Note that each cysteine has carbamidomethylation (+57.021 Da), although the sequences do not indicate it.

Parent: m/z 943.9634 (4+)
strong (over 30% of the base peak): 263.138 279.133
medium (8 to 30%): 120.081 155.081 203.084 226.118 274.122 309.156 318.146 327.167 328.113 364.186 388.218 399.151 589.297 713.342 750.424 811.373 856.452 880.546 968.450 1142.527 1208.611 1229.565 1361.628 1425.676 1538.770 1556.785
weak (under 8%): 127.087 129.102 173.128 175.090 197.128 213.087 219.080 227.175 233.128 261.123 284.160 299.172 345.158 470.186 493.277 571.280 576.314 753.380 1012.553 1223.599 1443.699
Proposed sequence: AMAALTDHPYASLTLPDDAASDCLFLRPGLPGATPF (0.90)
Calculated mass: 3771.8277 Da; Share of listed intensity explained: 66%; Cleavages seen: 13 of 35; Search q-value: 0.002; Organism: Mus musculus; Residues the ladder does not order: A1-M2, L5-H8, P9-A11, L13-T14, P16-L26, P28-L30, P31-A33, P35-F36
Peak labels: 120.081: F immonium | 127.087: internal PG-CO | 155.081: internal PG | 175.090: a2 | 203.084: b2 | 213.087: internal PD | 226.118: internal PGA | 233.128: internal PY-CO | 261.123: internal PY | 263.138: y2 | 274.122: b3 | 327.167: internal PGAT | 328.113: internal PDD | 345.158: b4 | 364.186: y3 | 399.151: internal PDDA | 470.186: internal PDDAA | 493.277: internal PGLPGA | 571.280: y6-H2O | 589.297: y6 | 713.342: b14-H2O 2+ | 811.373: b8 | 856.452: y9 | 1012.553: y10 | 1142.527: b11 | 1229.565: b12 | 1425.676: b14-H2O | 1443.699: b14 | 1538.770: b15-H2O | 1556.785: b15

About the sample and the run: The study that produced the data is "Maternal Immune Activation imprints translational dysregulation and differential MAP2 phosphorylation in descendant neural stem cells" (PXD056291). The sample is from Mus musculus. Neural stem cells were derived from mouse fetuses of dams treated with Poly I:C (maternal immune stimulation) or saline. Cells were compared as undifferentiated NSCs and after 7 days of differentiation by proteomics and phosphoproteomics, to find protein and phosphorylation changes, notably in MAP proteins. Conditions of this sample: material: neural stem cell line from fetal forebrain. The proteins underwent trypsin digestion. Spectra from Q Exactive.